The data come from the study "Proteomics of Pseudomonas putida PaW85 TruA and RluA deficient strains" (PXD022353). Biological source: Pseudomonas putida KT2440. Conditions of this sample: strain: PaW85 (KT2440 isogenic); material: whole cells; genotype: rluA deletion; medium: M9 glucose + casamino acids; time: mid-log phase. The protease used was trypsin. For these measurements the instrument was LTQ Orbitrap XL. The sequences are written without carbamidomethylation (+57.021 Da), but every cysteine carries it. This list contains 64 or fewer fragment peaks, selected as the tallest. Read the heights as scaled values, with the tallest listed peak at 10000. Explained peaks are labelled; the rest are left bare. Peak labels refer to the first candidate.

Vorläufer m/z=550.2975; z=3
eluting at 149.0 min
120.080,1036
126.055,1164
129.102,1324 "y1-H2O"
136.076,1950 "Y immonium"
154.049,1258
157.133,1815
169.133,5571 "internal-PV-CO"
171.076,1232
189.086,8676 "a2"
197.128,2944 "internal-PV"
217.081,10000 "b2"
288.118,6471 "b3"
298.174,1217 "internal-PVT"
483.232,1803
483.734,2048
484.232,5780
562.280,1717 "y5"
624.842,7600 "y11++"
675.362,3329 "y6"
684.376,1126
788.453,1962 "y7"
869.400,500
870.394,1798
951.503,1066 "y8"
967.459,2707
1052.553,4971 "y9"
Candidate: SEALPVTYIIDDKGK
Confidence in the match: 99%
Formula: C74H121N17O25; Theoretical neutral mass: 1647.8720 Da; Error: -0.8 ppm; Backbone bonds with an ion: 8 of 14; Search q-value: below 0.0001; Protein match: Thioredoxin (PP_1646, Q88MC7); Position in protein: 116-130; Measured neutral mass: 1647.871 Da